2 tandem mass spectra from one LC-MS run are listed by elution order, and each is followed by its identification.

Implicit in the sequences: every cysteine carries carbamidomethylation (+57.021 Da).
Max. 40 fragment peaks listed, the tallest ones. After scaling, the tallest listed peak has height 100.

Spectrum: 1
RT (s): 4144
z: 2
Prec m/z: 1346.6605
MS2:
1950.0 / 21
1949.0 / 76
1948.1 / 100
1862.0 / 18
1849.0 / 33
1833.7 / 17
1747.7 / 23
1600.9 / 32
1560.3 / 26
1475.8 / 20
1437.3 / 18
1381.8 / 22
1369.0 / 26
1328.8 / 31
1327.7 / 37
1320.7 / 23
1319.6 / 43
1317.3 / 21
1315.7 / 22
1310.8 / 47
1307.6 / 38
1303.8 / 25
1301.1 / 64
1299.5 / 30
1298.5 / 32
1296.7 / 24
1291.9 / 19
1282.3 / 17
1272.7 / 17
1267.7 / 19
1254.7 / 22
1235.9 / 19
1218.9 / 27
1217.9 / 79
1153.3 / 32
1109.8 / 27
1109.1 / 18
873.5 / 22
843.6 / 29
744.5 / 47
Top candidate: KEPFELEAFYTNLHEVPYPDPR at M+1
Chance of being right: 99%
Close rivals: none close
Molecular formula: C126H179N29O37
Cleavages seen: 9 of 21
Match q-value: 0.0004
Stretches of unproven order: P3-L6, A8-F9, T11-L13, H14-E15, V16-P19, D20-R22
Fragment assignments: 744.5 -> y6 or b6 | 843.6 -> y7 | 873.5 -> b7 | 1109.8 -> y9 | 1153.3 -> b19²⁺ | 1217.9 -> y20²⁺ | 1254.7 -> b10 | 1282.3 -> y21²⁺ | 1600.9 -> y13 | 1849.0 -> b15 | 1948.1 -> y16 | 1949.0 -> y16 iso1

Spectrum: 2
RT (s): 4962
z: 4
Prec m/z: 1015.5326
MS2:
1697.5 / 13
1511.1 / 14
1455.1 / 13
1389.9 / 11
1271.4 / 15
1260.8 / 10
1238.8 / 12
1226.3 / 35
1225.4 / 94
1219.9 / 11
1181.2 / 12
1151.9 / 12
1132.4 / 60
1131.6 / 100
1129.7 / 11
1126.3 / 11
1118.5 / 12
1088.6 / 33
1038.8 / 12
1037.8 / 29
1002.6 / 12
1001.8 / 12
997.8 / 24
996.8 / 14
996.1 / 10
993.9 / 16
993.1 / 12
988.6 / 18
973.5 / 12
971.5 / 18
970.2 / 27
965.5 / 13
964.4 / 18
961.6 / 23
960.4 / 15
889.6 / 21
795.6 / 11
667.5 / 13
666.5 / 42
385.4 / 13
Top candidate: MLTVGGFYGLHESDLDKVFHLPTTTFIGGQEPALPLR at M+2
Chance of being right: 85%
Close rivals: none close
Molecular formula: C187H286N46O53S
Cleavages seen: 7 of 36
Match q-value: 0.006
Stretches of unproven order: M1-H11, E12-S13, D14-F26, G28-Q30, P32-L34, P35-R37
Fragment assignments: 385.4 -> y3 | 666.5 -> y6 | 667.5 -> y6 iso1 | 795.6 -> y7 | 889.6 -> y24³⁺ | 961.6 -> y26³⁺ | 970.2 -> b26³⁺ | 1037.8 -> y10 | 1038.8 -> y10 iso1 | 1088.6 -> b30³⁺ | 1131.6 -> b31³⁺ | 1225.4 -> b34³⁺ | 1511.1 -> b27²⁺

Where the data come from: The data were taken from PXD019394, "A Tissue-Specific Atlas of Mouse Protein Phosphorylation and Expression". Species: Mus musculus. Sample conditions: run type: fraction series; material: brain; extract: whole proteome, in-gel tryptic digest; fraction: 5. The protease here was trypsin. Note that the data were acquired on LTQ Orbitrap with CID fragmentation. MS2 resolution: low (0.5 m/z tolerance).